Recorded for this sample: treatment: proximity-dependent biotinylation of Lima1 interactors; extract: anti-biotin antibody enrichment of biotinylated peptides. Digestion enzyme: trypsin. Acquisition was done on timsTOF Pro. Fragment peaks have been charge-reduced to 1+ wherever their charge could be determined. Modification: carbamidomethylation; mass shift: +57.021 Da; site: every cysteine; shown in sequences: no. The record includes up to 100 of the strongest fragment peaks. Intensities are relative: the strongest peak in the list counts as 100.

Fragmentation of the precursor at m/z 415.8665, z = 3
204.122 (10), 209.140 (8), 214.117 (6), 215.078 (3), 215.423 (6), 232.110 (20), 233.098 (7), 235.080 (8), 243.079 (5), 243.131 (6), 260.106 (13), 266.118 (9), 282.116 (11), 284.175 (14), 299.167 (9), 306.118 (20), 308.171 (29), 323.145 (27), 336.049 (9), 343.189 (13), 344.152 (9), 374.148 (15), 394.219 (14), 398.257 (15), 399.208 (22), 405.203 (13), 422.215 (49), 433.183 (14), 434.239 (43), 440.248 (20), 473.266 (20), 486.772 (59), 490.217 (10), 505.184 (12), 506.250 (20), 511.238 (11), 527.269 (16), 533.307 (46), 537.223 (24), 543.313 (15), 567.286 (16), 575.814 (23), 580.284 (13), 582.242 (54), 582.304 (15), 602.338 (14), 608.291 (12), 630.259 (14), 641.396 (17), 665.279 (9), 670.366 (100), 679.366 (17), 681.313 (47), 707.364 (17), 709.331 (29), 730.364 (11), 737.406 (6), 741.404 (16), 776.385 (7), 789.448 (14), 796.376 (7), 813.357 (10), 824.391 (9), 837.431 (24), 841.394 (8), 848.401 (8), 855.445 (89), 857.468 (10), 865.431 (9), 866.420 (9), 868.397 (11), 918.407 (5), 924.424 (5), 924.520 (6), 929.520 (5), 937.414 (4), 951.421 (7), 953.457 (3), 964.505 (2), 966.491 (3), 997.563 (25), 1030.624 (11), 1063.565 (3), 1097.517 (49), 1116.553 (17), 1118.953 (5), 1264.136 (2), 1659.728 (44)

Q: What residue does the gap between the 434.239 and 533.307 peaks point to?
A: The difference is 99.068, which corresponds to valine (V), residue mass 99.068.

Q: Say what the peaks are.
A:
ion	m/z
y3	434.239
y4	533.307
y5	670.366
y6	741.404
y7	855.445
b4	505.184
y7-H2O	837.431
y9-NH3	1097.517
int AHV	308.171
int NAH	323.145
int CVN	374.148
int VNAH	422.215

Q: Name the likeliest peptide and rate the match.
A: MCVNAHVWTK
Probability: 98%